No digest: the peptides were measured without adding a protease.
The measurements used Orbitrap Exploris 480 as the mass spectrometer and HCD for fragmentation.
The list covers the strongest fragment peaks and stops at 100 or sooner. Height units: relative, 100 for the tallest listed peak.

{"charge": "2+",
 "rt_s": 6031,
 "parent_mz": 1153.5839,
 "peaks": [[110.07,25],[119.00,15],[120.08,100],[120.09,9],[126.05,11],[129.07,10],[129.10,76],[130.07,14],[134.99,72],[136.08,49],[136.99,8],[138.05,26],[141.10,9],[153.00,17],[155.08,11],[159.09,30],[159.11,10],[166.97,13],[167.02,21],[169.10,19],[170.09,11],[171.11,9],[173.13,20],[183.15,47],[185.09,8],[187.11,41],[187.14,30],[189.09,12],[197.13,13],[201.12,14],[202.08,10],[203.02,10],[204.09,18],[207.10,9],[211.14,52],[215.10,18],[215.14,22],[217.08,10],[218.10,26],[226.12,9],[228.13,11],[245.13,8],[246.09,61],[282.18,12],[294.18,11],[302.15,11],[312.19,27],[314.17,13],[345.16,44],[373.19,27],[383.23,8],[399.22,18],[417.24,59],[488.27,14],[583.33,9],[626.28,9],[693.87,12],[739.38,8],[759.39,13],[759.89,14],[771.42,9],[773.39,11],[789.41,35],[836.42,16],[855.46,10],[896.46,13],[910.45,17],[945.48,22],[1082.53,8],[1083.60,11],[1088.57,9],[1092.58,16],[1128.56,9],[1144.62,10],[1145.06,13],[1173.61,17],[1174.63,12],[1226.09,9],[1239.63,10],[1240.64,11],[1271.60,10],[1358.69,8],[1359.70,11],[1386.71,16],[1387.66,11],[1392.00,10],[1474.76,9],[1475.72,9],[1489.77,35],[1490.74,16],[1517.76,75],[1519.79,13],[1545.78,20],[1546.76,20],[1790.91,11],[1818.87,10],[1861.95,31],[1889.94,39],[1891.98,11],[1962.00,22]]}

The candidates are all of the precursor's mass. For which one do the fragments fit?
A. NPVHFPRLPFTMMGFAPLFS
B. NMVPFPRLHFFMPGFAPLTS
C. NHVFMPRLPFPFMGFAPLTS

Candidate B: NMVPFPRLHFFMPGFAPLTS. The counts of b and y ions that match are 0 for A, 17 for B and 9 for C.

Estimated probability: 99%
Fragment annotation:
110.07 → Imm-H
120.08 → Imm-F
189.09 → y(2)-H2O
207.10 → y(2)
218.10 → a(2)
246.09 → b(2)
282.18 → int(APL)
294.18 → int(PLT-H2O)
302.15 → int(PGF)
312.19 → int(PLT)
345.16 → b(3)
373.19 → int(PGFA)
383.23 → int(APLT)
399.22 → y(4)-H2O
417.24 → y(4)
488.27 → y(5)
693.87 → b(11)++
759.39 → b(12)++
759.89 → b(12)++ 13C
771.42 → y(8)-H2O
789.41 → y(8)
836.42 → b(14)++
945.48 → b(16)++
1092.58 → b(9)
1145.06 → precursor-NH3++
1239.63 → b(10)
1240.64 → b(10) 13C
1386.71 → b(11)
1517.76 → b(12)
1790.91 → a(15)
1818.87 → b(15)
1861.95 → a(16)
1889.94 → b(16)
1962.00 → y(17)